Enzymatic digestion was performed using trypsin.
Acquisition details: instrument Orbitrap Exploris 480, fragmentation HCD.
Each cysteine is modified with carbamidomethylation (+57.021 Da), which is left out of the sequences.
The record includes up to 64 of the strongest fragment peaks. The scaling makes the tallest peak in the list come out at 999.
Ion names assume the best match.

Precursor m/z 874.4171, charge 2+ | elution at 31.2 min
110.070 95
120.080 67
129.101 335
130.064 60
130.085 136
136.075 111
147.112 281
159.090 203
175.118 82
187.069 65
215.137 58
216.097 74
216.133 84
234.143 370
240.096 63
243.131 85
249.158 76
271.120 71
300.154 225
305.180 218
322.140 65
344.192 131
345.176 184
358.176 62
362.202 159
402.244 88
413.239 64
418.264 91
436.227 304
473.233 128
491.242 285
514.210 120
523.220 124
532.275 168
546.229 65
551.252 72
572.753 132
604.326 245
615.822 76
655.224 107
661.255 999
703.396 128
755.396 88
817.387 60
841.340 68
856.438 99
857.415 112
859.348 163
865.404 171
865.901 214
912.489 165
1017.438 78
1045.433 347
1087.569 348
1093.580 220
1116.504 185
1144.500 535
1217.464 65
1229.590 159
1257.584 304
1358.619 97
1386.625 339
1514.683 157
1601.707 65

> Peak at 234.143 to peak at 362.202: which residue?
The observed gap, 128.059, agrees with the residue mass of glutamine (Q), 128.059.

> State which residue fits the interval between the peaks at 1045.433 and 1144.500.
The step is 99.067; valine (V) has residue mass 99.068 and matches it.

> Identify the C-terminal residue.
It is lysine (K).

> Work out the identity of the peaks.
147.112 y1 +K | 234.143 y2 +S | 362.202 y3 +Q | 491.242 y4 +E | 604.326 y5 +I | 703.396 y6 +V | 1087.569 y9 +PTW | 546.229 b4 | 661.255 b5 +D | 859.348 b7 +PT | 1045.433 b8 +W | 523.220 b8^2 | 1144.500 b9 +V | 572.753 b9^2 | 1257.584 b10 +I | 1386.625 b11 +E | 1514.683 b12 +Q | 1601.707 b13 +S | 129.101 y1-H2O | 130.085 y1-NH3 | 216.133 y2-H2O | 344.192 y3-H2O | 345.176 y3-NH3 | 473.233 y4-H2O | 271.120 b2-NH3 | 841.340 b7-H2O | 514.210 b8-H2O^2 | 1017.438 a8 | 1116.504 a9 | 1229.590 a10 | 865.404 precursor-H2O^2 | 865.901 precursor-NH3^2 | 215.137 int(IE-CO) | 216.097 int(QS) | 243.131 int(IE) | 159.090 W immonium

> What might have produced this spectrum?
MREEDPTWVIEQSK
Conf.: 99%